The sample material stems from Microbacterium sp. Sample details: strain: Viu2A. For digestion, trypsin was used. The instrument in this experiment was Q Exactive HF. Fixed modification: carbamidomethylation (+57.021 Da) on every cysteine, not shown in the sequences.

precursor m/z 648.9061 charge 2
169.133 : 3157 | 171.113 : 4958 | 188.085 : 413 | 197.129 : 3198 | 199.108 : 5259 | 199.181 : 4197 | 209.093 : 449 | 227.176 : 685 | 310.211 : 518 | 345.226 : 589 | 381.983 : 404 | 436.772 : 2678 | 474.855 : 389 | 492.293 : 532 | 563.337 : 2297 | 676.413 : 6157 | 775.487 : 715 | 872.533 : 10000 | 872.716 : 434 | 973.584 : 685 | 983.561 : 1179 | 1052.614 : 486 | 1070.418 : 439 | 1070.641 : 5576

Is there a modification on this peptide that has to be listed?
Nope.

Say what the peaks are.
m/z 345.226: y3
m/z 492.293: y4
m/z 563.337: y5
m/z 676.413: y6
m/z 775.487: y7
m/z 872.533: y8
m/z 436.772: y8 2+
m/z 973.584: y9
m/z 1070.641: y10
m/z 227.176: b2
m/z 1052.614: y10-H2O
m/z 199.181: a2
m/z 169.133: int(PV-CO)
m/z 171.113: int(AV)
m/z 197.129: int(PV)
m/z 199.108: int(PT)
m/z 310.211: int(PVL)

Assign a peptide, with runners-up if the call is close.
LLPTPVLAFAVR [secure, 99%]

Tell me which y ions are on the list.
y3, y4, y5, y6, y7, y8, y9 and y10.

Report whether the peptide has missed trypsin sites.
No site was missed.

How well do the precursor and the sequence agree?
The calculated m/z comes out at 648.9055, for an error of +0.9 ppm.

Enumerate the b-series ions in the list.
b2.